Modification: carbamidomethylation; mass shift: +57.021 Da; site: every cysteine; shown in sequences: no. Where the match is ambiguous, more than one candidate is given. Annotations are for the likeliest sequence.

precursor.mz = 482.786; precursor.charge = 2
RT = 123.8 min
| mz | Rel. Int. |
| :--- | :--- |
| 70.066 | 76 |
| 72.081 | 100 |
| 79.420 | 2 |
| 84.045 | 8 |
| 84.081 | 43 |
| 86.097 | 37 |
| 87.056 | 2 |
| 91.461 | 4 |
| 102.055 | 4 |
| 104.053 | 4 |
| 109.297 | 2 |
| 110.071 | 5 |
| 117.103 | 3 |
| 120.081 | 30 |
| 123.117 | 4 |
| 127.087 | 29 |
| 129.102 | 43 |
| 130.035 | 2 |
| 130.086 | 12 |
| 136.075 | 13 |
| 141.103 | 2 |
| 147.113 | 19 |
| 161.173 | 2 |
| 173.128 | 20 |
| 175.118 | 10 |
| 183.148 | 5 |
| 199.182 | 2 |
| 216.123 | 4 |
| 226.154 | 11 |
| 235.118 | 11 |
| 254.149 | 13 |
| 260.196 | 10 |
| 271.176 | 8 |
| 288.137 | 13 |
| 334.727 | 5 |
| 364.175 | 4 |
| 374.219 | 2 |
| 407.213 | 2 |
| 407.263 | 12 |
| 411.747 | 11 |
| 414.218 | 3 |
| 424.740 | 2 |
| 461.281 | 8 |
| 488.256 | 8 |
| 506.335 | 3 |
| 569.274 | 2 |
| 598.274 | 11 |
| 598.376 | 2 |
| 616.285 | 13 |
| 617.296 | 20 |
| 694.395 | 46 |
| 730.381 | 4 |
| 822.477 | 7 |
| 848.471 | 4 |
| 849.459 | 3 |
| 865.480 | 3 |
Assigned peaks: 147.113 y1, 260.196 y2, 407.263 y3, 506.335 y4, 694.395 y6, 411.747 y7++, 271.176 b2, 129.102 y1-H2O, 130.086 y1-NH3, 254.149 b2-NH3, 288.137 internal GMV, 72.081 imm(V), 84.081 imm(K-NH3), 86.097 imm(L/I), 104.053 imm(M), 120.081 imm(F)
Leading candidate: (+43.01)-VKGMVFLK (secure, 99%)
Chemical formula: C45H77N11O10S
Calculated mass: 963.5576 Da
Explained intensity: 55%
Cleavages seen: 6 of 7
Protein's organism: Homo sapiens
Residues whose order the peaks leave open: G3-M4
Probably co-isolated: HPFSFPLENQAR, 3+, precursor 481.58. Ions: 175.118 y1, 235.118 b2, 488.256 y4, 616.285 b5, 617.296 y5, 730.381 y6

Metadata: The sample under study is from Homo sapiens. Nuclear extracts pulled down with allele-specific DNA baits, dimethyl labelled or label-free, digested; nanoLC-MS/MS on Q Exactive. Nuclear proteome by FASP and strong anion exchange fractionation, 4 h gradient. The sample: strain: LoVo. Digestion: trypsin. Ion dissociation was performed by HCD.